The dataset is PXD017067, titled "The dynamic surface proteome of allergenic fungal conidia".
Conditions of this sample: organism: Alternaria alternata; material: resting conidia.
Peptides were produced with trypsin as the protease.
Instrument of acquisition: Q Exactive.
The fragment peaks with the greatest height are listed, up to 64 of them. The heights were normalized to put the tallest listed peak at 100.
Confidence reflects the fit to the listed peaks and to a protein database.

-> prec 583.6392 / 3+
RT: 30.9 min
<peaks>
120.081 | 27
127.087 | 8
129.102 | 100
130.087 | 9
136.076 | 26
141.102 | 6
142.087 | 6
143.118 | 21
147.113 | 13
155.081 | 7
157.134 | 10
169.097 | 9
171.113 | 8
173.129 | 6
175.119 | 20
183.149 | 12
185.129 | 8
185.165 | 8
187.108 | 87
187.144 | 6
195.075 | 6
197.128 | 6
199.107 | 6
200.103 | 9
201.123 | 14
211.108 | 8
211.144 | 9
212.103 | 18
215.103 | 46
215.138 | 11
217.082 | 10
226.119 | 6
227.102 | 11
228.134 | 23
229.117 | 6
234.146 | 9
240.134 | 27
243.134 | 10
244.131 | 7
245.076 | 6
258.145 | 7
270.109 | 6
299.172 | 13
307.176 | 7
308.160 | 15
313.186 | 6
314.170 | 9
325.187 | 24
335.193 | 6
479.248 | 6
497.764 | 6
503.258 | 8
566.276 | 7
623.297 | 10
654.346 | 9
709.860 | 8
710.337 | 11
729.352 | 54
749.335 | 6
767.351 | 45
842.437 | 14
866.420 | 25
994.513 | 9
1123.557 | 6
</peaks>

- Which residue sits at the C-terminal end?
  Lysine (K).

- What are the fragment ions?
  * 147.113 = y1
* 234.146 = y2
* 335.193 = y3
* 479.248 = y5
* 566.276 = y6
* 623.297 = y7
* 710.337 = y8
* 767.351 = y9
* 866.420 = y10
* 994.513 = y11
* 497.764 = y11^2+
* 1123.557 = y12
* 654.346 = y14^2+
* 215.103 = b2
* 314.170 = b3
* 129.102 = y1-18
* 130.087 = y1-17
* 749.335 = y9-18
* 709.860 = y15-17^2+
* 187.108 = a2
* 226.119 = int. VGS-18
* 244.131 = int. VGS
* 299.172 = int. VQA
* 313.186 = int. QAI

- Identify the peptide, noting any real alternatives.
  DVVQAIEKVGSGSGSTSK (confidence 99%)

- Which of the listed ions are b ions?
  b2 and b3.